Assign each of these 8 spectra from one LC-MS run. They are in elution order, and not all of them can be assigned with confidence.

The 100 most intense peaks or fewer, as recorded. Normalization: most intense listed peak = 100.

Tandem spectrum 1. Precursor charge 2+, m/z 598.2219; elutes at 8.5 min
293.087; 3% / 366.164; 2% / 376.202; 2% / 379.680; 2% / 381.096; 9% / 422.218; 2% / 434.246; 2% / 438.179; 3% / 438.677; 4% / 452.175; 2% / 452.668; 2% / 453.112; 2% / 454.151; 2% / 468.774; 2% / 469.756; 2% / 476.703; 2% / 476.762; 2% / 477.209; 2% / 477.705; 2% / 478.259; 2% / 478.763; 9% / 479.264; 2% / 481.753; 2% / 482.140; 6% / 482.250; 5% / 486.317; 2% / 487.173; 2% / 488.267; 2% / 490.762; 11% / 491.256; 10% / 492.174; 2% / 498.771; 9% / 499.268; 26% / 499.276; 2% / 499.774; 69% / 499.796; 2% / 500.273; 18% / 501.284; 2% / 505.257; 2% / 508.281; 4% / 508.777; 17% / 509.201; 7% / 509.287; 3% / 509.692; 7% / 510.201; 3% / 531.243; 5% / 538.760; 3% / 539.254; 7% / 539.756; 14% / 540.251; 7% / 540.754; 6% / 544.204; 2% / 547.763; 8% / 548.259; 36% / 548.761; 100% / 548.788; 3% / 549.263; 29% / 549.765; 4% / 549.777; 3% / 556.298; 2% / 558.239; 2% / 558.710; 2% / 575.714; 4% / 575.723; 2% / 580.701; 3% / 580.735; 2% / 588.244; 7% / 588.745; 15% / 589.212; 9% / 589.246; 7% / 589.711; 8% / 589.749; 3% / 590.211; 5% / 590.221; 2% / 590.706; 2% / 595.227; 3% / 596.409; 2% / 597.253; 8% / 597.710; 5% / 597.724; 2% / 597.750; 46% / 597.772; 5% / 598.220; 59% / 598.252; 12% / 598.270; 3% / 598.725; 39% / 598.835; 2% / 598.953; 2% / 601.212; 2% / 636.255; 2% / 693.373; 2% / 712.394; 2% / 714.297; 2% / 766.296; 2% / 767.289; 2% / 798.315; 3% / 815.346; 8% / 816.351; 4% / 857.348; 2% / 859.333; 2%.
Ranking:
1. Y[+79.9663]HTINGHNC[+57.0215], probability 90%
Monoisotopic mass: 1194.4278 Da; Stretches of unproven order: none
Peak labels: 293.09 is y2; 381.10 is b2; 452.18 is b7++; 454.15 is a3; 476.70 is y8++; 477.21 is y8++ isotope; 482.14 is b3; 487.17 is y4; 509.20 is b8++; 589.21 is p-H2O++; 589.71 is p-H2O++ isotope; 590.21 is p-H2O++ 2nd isotope; 595.23 is b4; 598.22 is p++; 598.73 is p++ isotope; 601.21 is y5; 714.30 is y6; 766.30 is b6; 798.32 is y7-NH3; 815.35 is y7; 816.35 is y7 isotope

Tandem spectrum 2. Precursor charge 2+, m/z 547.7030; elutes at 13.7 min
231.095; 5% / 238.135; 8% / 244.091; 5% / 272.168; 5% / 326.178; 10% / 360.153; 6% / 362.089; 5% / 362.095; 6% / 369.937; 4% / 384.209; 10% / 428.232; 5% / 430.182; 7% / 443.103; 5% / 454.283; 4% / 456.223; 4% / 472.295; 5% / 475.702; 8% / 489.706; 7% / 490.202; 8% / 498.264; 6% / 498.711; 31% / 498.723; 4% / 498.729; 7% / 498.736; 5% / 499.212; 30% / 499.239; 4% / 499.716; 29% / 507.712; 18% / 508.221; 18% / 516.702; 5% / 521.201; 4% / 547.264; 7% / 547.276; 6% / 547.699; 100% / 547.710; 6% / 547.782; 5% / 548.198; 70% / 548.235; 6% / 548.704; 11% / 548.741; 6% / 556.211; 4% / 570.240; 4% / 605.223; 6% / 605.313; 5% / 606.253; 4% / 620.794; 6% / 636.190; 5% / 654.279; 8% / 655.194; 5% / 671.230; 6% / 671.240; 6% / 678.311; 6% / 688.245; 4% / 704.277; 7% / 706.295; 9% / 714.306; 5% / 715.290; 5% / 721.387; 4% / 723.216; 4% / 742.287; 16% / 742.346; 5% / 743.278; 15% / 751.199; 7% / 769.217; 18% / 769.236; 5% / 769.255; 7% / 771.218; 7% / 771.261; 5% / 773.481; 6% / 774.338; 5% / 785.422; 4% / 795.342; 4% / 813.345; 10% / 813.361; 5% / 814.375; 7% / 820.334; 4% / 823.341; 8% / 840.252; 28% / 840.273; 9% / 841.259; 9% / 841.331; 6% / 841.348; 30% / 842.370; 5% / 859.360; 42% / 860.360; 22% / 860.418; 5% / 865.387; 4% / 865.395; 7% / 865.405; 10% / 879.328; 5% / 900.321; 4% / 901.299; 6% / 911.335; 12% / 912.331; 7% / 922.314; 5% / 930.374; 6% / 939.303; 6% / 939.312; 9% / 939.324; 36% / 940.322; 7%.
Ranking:
1. HGS[+79.9663]YEDAVH, probability 99%
Monoisotopic mass: 1093.3866 Da; Stretches of unproven order: H1-G2, Y4-D6
Peak labels: 326.18 is y3; 362.09 is b3; 430.18 is y8-H3PO4++; 498.71 is p-H3PO4++; 547.70 is p++; 548.20 is p++ isotope; 548.70 is p++ 2nd isotope; 556.21 is b5-H3PO4; 636.19 is b5-H2O; 671.24 is b6-H3PO4; 715.29 is y6-H2O; 742.29 is b7-H3PO4; 751.20 is b6-H2O; 769.22 is b6; 840.25 is b7; 841.26 is b7 isotope; 841.35 is b8-H3PO4; 859.36 is y8-H3PO4; 860.36 is y8-H3PO4 isotope; 900.32 is y7; 911.34 is a8; 912.33 is a8 isotope; 939.32 is b8; 940.32 is b8 isotope

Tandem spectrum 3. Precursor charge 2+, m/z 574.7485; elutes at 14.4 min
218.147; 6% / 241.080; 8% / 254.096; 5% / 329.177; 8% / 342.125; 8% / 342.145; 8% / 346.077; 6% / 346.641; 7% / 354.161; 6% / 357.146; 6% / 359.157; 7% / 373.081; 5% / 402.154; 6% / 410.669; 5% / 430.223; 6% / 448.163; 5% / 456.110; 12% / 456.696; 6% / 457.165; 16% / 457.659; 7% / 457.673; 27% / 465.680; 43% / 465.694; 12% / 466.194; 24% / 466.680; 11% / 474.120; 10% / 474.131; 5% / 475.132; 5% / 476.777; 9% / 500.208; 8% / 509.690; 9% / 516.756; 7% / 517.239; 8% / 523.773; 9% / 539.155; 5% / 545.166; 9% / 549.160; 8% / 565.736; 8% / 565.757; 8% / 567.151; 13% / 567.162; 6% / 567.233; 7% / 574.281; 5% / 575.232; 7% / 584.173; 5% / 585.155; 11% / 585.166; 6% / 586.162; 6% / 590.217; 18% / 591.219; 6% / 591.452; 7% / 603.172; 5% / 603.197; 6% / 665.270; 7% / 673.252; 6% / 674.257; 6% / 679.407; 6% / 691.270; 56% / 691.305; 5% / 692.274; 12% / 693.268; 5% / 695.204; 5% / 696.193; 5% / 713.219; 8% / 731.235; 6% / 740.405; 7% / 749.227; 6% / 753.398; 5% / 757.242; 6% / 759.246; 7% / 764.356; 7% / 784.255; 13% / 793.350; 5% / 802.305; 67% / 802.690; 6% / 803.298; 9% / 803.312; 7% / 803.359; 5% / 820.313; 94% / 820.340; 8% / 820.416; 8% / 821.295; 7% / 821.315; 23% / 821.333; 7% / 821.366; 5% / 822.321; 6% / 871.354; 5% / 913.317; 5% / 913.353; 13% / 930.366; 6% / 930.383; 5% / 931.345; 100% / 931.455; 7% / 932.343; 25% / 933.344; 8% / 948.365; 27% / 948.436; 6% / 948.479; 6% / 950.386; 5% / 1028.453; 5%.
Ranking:
1. SLQETY[+79.9663]EAK, probability 98%
Monoisotopic mass: 1147.4798 Da; Stretches of unproven order: S1-L2, A8-K9
Peak labels: 218.15 is y2; 329.18 is b3; 359.16 is int. QET; 373.08 is int. Y[+79.9663]E; 402.15 is y6-NH3++; 465.68 is y7-H2O++; 545.17 is int. TY[+79.9663]EA; 565.74 is p-H2O++; 590.22 is y4; 591.22 is y4 isotope; 603.17 is int. ETY[+79.9663]E; 673.25 is y5-H2O; 691.27 is y5; 692.27 is y5 isotope; 802.31 is b6; 803.30 is y6-NH3; 803.31 is b6 isotope; 820.31 is y6; 913.32 is b7-H2O; 930.37 is y7-H2O; 931.35 is b7; 932.34 is b7 isotope; 933.34 is b7 2nd isotope; 948.37 is y7

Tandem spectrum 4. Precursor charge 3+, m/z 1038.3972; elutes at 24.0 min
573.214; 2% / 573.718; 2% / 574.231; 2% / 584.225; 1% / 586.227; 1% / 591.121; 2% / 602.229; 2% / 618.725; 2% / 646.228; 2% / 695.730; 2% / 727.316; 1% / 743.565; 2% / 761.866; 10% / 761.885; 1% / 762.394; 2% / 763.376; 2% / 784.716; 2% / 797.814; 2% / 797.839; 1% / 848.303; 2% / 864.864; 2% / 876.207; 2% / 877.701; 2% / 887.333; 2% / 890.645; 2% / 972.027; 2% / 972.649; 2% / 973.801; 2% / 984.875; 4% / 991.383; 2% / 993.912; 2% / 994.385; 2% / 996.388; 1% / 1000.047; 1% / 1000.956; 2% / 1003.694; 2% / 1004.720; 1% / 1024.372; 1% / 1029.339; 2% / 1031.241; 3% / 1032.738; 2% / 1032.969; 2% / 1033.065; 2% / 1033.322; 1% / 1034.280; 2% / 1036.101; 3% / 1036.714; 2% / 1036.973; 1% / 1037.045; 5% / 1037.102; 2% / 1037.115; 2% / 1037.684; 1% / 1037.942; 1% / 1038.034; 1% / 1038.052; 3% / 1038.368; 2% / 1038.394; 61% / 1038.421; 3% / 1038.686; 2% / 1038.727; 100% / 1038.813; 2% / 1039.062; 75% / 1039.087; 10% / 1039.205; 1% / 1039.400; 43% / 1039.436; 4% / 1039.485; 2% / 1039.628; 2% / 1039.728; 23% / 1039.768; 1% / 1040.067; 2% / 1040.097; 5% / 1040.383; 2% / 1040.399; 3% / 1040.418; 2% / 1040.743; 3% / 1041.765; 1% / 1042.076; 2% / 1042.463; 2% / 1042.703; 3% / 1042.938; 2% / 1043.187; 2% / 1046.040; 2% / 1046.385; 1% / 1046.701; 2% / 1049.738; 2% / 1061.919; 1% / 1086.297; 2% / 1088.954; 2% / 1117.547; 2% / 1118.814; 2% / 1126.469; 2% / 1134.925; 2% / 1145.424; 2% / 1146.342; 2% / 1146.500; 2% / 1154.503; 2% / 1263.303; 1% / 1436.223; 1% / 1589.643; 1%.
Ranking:
1. SGN[+0.9840]FGGSRNMGGPY[+79.9663]GGGNYGPGGSGGSGGY[+79.9663]GGR, probability 35%
2. SGNFGGSRN[+0.9840]MGGPY[+79.9663]GGGNYGPGGSGGSGGY[+79.9663]GGR, probability 15%
Peak labels under the best match: 573.21 is y13++; 573.72 is y13++ isotope; 602.23 is b13-NH3++; 646.23 is y6; 984.88 is b20++; 991.38 is b10-H2O; 1024.37 is y22++; 1061.92 is b22++; 1145.42 is y13

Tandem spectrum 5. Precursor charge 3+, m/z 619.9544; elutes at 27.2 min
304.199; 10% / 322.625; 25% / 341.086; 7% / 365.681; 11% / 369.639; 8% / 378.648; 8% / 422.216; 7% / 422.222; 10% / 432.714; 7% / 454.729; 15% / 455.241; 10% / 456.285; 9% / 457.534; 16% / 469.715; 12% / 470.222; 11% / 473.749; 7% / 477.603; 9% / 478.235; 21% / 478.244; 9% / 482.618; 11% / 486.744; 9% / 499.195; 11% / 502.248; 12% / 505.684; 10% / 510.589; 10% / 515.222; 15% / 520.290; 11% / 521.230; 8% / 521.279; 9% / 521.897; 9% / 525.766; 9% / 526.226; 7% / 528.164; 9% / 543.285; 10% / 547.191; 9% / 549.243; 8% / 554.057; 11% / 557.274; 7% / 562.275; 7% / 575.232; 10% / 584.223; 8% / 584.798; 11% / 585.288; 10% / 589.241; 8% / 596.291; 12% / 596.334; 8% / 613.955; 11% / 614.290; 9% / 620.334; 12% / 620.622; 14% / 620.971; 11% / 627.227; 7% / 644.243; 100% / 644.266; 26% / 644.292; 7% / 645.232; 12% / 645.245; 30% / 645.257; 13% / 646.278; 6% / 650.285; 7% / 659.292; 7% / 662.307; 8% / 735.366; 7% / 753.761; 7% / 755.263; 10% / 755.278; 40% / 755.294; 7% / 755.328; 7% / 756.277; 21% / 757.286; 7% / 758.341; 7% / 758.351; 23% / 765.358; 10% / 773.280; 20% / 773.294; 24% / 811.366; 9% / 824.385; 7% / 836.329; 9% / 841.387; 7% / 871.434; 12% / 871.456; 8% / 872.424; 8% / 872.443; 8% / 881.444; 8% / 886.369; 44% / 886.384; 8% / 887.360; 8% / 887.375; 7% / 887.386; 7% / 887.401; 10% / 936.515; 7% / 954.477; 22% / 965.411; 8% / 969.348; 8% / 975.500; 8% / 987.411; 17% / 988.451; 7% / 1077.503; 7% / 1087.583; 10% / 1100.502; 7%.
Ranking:
1. M[+15.9949]KPQEQLTLEPY[+79.9663]ER, probability 90%
Monoisotopic mass: 1856.8380 Da; Stretches of unproven order: M1-Q6, Y12-R14
Peak labels: 322.63 is y4++; 478.24 is b8-NH3++; 486.74 is b8++; 543.29 is b9++; 547.19 is y3; 613.96 is p-H2O+++; 614.29 is p-H2O+++ isotope; 644.24 is y4; 755.28 is y5-H2O; 756.28 is y5-H2O isotope; 757.29 is y5-H2O 2nd isotope; 758.35 is b6; 773.28 is y5; 871.43 is b7; 872.44 is b7 isotope; 886.37 is y6; 887.38 is y6 isotope; 954.48 is b8-H2O; 987.41 is y7; 1100.50 is y8

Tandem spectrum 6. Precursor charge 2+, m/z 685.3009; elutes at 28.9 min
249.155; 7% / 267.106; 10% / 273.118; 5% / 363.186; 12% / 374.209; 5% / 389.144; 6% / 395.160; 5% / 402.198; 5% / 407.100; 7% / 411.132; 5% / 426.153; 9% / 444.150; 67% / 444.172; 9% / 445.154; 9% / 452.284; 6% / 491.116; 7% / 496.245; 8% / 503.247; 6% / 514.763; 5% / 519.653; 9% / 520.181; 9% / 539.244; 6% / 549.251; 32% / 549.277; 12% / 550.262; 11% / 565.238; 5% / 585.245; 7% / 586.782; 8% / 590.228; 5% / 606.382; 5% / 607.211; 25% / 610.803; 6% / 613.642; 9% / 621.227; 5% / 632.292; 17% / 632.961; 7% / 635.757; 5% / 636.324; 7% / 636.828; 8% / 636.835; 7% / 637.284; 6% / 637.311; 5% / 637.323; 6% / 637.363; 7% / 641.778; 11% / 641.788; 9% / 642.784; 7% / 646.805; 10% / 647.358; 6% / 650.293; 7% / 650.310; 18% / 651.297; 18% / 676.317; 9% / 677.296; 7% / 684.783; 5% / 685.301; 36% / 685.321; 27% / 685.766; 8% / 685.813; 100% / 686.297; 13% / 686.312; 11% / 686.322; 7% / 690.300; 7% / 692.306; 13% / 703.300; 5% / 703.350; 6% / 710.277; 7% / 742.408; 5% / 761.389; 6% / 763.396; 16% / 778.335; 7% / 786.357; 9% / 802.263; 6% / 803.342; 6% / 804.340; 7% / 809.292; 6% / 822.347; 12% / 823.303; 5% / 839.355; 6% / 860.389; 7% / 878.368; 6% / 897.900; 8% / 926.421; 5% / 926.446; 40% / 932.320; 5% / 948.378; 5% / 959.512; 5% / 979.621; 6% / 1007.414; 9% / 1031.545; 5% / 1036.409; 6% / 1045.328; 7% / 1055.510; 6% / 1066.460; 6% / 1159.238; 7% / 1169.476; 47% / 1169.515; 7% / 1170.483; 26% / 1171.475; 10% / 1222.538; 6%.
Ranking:
1. SIY[+79.9663]YITGESKE, probability 99%
Monoisotopic mass: 1368.5850 Da; Stretches of unproven order: S9-K10
Peak labels: 363.19 is y3; 402.20 is int. GESK; 444.15 is b3; 445.15 is b3 isotope; 520.18 is int. IY[+79.9663]Y; 549.25 is y5; 585.25 is y9++; 607.21 is b4; 621.23 is int. Y[+79.9663]YIT; 632.29 is y6-H2O; 641.79 is y10++; 650.29 is y6; 685.30 is p++; 763.40 is y7; 803.34 is b6-H2O; 878.37 is b7; 926.45 is y8; 1007.41 is b8; 1169.48 is y9; 1170.48 is y9 isotope; 1222.54 is b10

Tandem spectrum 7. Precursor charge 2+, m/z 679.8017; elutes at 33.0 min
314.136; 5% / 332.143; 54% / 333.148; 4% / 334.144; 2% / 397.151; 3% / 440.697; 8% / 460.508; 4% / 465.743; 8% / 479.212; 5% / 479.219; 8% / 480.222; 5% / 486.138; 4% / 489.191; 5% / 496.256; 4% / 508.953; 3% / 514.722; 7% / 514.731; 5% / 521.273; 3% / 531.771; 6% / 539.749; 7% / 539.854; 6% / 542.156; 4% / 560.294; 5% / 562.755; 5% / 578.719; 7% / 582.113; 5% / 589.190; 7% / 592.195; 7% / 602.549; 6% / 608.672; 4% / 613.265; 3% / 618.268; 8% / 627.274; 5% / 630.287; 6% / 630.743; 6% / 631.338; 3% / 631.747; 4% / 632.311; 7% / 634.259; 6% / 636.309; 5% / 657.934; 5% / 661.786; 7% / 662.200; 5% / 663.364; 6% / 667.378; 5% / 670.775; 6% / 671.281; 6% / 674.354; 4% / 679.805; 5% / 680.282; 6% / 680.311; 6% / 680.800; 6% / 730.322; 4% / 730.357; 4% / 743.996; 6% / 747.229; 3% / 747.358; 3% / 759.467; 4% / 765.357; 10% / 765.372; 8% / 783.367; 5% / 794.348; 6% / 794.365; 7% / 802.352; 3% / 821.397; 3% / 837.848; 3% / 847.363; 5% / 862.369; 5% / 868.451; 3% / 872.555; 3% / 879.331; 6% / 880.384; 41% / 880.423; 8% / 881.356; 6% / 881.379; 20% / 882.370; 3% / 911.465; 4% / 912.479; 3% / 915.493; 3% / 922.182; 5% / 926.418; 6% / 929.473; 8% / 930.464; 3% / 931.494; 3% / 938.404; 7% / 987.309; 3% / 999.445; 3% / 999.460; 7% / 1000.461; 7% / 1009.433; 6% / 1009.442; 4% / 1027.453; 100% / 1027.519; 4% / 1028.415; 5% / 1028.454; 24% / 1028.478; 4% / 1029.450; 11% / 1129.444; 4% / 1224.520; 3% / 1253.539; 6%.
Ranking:
1. KTS[+79.9663]PASLDFPES, probability 90%
Monoisotopic mass: 1357.5803 Da; Stretches of unproven order: K1-T2, P4-A5, S6-L7
Peak labels: 314.14 is y3-H2O; 332.14 is y3; 333.15 is y3 isotope; 397.15 is b3; 440.70 is b8++; 479.21 is y4; 562.76 is b10++; 618.27 is b11-H2O++; 627.27 is b11++; 634.26 is b6-H2O; 667.38 is b7-H3PO4; 747.36 is b7-H2O; 765.36 is b7; 794.35 is y7; 862.37 is b8-H2O; 880.38 is b8; 881.38 is b8 isotope; 929.47 is b9-H3PO4; 999.46 is a9; 1000.46 is a9 isotope; 1009.44 is b9-H2O; 1027.45 is b9; 1028.45 is b9 isotope; 1029.45 is b9 2nd isotope; 1129.44 is y10; 1253.54 is b11

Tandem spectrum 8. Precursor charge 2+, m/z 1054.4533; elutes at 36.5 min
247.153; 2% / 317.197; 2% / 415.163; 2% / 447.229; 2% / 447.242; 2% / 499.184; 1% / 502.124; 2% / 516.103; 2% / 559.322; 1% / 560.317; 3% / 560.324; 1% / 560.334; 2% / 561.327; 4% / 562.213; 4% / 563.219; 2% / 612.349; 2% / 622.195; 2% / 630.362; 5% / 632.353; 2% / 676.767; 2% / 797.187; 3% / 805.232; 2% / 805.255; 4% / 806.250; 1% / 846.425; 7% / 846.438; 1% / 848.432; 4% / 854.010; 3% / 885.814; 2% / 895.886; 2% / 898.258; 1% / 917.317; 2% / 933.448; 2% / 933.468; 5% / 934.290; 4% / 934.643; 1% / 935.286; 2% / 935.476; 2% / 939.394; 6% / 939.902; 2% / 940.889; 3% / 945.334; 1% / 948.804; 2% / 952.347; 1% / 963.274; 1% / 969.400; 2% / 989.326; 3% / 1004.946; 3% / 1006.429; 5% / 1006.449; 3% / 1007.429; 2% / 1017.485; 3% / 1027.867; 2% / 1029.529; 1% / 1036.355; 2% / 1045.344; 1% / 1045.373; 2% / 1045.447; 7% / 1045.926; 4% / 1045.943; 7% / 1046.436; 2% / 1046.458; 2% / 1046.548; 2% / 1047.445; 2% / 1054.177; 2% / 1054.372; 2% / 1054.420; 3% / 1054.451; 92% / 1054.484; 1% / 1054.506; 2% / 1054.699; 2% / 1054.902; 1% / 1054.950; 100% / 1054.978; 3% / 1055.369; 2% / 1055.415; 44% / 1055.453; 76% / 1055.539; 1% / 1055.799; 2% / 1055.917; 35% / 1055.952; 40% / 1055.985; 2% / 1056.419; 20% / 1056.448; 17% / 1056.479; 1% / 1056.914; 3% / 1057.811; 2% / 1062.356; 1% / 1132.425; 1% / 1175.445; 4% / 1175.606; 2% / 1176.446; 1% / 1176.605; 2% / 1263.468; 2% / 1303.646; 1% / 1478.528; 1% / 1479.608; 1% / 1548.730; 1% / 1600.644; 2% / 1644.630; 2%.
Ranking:
1. MVSDEY[+79.9663]EQLSSEALEAAR, probability 99%
Monoisotopic mass: 2106.8817 Da; Stretches of unproven order: M1-V2, D4-E5, S11-E12, L14-E15, A16-R18
Peak labels: 317.20 is y3; 415.16 is b4-H2O; 502.12 is int. EY[+79.9663]E; 559.32 is y5; 562.21 is b5; 563.22 is b5 isotope; 612.35 is y6-H2O; 630.36 is y6; 805.26 is b6; 846.43 is y8; 895.89 is y15++; 933.47 is y9; 934.29 is b7; 935.29 is b7 isotope; 939.39 is y16++; 939.90 is y16++ isotope; 1029.53 is y10-NH3; 1045.34 is b8-NH3; 1045.45 is p-H2O++; 1045.93 is p-NH3++; 1045.94 is p-H2O++ isotope; 1046.44 is p-H2O++ 2nd isotope; 1046.55 is y10; 1054.45 is p++; 1062.36 is b8; 1175.45 is b9; 1176.45 is b9 isotope; 1303.65 is y12; 1478.53 is b12; 1644.63 is b14-H2O

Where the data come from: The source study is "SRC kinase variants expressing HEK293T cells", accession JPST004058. The sample under study is from Homo sapiens. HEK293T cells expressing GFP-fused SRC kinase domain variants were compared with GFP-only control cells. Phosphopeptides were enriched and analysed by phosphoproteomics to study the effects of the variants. Sample details: strain: HEK293T; material: cell lysate; extract: TiO2 phosphopeptide enrichment. The enzyme used for digestion was trypsin.